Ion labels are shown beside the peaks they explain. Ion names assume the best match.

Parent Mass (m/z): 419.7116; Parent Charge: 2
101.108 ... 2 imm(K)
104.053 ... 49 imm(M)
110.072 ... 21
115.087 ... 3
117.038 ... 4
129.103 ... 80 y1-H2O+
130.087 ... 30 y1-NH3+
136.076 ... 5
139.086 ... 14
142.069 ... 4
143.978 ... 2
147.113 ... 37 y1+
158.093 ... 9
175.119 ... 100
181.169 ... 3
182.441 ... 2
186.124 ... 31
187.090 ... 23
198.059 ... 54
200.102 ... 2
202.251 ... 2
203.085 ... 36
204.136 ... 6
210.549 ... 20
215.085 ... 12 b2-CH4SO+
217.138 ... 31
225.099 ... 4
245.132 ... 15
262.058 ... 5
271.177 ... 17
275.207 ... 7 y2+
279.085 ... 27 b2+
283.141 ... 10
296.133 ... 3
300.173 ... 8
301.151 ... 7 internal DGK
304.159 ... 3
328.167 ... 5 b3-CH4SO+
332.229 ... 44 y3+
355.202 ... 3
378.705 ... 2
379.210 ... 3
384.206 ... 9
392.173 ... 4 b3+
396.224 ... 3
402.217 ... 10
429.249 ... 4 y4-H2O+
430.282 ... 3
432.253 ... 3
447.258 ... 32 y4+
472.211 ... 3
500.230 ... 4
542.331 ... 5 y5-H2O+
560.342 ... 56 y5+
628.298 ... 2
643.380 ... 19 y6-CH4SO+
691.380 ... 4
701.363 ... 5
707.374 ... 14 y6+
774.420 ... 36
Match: MM[+15.9949]IDGKK
Confidence in the match: 70%
Next best: M[+15.9949]MIDGKK (prob. 30%)
Protein match: Small ribosomal subunit protein uS7 (rpsG, P21469)
Taxon: Bacillus subtilis
Measured neutral mass: 837.409 Da

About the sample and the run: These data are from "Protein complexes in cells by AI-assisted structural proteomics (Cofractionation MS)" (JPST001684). Origin (species): Bacillus subtilis subsp. subtilis str. 168. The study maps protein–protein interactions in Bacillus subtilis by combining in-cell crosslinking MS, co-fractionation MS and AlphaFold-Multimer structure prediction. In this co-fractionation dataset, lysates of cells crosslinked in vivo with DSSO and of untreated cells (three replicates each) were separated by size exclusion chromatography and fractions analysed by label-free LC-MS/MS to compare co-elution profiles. Sample details: strain: 168. The proteins were cleaved with trypsin. The experiment used Q Exactive as its mass spectrometer.